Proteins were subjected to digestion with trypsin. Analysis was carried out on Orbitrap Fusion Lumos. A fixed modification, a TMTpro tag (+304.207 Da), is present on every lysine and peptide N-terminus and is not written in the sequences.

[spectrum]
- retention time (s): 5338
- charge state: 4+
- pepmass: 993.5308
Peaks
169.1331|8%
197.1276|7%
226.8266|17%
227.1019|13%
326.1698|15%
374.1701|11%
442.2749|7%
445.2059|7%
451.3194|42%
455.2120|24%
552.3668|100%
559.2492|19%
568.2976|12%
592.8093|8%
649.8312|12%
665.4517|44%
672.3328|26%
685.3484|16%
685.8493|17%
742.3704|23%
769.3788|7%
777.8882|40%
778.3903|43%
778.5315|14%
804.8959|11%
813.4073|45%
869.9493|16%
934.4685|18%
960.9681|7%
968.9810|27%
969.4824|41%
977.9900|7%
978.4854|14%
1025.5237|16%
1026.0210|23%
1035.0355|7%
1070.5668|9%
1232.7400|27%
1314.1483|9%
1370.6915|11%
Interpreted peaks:
451.32  y1 +K
552.37  y2 +T
665.45  y3 +I
778.53  y4 +L
1232.74  y8
442.27  b1 +H
1070.57  b6
592.81  b7^2 +N
649.83  b8^2 +N
685.35  b9^2 +A
742.37  b10^2 +N
777.89  b11^2 +A
813.41  b12^2 +A
869.95  b13^2 +L
934.47  b14^2 +E
977.99  b15^2 +S
769.38  b11-NH3^2
804.90  b12-NH3^2
968.98  b15-H2O^2
969.48  b15-NH3^2
1025.52  b16-H2O^2
1026.02  b16-NH3^2
169.13  int(PV-CO)
197.13  int(PV)
227.10  int(PE)
326.17  int(PVE)
374.17  int(PEF)
445.21  int(PEFA)
455.21  int(PVEE)
559.25  int(PEFAN)
568.30  int(PVEEL)
672.33  int(PEFANL)
685.85  b9^2+i
778.39  b11^2+i
978.49  b15^2+i
Top candidate: HHQTYVNNANAALESLPEFANLPVEELITK (very high, 99%)
PTMs: only the fixed ones
Elemental formula: C166[13C]14H282N42[15N]4O54
Explained intensity: 94%